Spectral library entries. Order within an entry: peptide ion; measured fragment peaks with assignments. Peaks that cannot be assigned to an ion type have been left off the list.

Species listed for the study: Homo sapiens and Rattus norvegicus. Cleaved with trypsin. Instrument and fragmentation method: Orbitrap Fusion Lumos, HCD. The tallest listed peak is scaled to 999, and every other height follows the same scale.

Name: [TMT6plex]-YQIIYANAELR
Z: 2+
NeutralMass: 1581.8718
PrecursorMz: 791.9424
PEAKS
1190.657 <102> y10, 1166.649 <44> b8,
1095.610 <39> b7, 1062.601 <102> y9,
981.567 <64> b6, 949.515 <147> y8,
910.529 <157> b5, 836.430 <98> y7,
747.465 <354> b4, 719.469 <40> a4,
673.367 <82> y6, 634.380 <358> b3,
606.385 <130> a3, 585.303 <51> y5-NH3,
521.295 <449> b2, 493.301 <95> a2,
488.285 <53> y4, 420.190 <37> internal-YANA,
393.236 <267> b1, 365.240 <161> a1,
349.152 <71> internal-YAN, 288.205 <368> y2,
271.178 <97> y2-NH3, 242.151 <72> internal-QI,
235.109 <49> internal-YA, 230.171 <999> cleaved tag,
214.157 <55> internal-QI-CO, 186.088 <68> internal-AN,
175.120 <392> y1, 158.093 <113> y1-NH3,
136.076 <213> imm(Y), 101.071 <35> imm(Q)
Match confidence: very strong